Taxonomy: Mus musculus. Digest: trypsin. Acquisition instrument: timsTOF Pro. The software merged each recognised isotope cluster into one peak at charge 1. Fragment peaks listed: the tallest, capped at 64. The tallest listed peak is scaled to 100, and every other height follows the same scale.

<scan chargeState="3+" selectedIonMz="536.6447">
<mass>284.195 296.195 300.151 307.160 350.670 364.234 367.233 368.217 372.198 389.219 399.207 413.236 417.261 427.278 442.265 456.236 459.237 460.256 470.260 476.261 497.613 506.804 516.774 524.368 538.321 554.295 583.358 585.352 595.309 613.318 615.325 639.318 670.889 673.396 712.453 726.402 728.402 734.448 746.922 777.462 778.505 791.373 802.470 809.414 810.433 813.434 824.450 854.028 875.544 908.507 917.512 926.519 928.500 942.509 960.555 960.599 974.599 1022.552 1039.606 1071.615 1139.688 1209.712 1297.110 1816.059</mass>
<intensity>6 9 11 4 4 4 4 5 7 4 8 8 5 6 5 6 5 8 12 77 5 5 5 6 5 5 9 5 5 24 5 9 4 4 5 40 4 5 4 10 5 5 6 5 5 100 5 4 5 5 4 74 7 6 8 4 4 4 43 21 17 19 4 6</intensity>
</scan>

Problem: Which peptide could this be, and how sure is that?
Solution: VGLEAVLLSLHPGFR, 0.99

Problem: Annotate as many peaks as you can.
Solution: internal AVL = 284.195; y5²⁺ = 307.160; internal LEAV = 413.236; a5 = 442.265; y4-NH3 = 459.237; b5 = 470.260; y4 = 476.261; y5 = 613.318; y6 = 726.402; y7 = 813.434; y8-H2O = 908.507; y8 = 926.519; y9 = 1039.606; y11 = 1209.712

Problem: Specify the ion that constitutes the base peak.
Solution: The ion at m/z 813.434 is y7, corresponding to the last 7 residues (SLHPGFR), charge 1+.

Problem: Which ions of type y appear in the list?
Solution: y4, y5, y6, y7, y8, y9 and y11.

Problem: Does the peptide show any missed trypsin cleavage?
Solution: None were missed.

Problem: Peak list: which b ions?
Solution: b5.